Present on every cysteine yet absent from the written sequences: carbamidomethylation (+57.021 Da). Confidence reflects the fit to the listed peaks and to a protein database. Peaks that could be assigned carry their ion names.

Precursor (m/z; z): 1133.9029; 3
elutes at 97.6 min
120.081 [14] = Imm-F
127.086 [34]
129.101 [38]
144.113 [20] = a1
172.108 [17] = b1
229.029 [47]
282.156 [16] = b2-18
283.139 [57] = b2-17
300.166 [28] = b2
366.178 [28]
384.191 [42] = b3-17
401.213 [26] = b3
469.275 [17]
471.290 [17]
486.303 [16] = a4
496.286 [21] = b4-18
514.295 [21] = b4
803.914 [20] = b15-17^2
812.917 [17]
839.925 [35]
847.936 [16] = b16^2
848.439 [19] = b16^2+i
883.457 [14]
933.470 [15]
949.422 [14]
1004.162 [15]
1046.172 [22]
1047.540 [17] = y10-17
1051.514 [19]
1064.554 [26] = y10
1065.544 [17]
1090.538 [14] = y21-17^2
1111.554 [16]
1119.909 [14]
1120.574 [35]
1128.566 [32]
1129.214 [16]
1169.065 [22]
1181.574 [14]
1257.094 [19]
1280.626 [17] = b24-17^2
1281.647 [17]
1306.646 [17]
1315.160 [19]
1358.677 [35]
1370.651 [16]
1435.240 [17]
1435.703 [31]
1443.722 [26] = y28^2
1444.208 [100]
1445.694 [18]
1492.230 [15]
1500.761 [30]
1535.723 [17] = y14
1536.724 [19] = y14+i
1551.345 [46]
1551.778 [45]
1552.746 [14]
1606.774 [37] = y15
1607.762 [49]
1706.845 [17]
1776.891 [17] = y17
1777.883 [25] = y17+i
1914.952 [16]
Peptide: [Carbamyl]-KQTIGNSCGTIGLIHAVANNQDKLGFEDGSVL
ID confidence: unlikely
Observed mass: 3398.687 Da

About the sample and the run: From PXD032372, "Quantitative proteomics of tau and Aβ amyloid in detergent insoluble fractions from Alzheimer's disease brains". Taxonomy: Homo sapiens. The peptides come from proteins digested with Lys-N. The instrument in this experiment was Orbitrap Eclipse; ions were fragmented by HCD.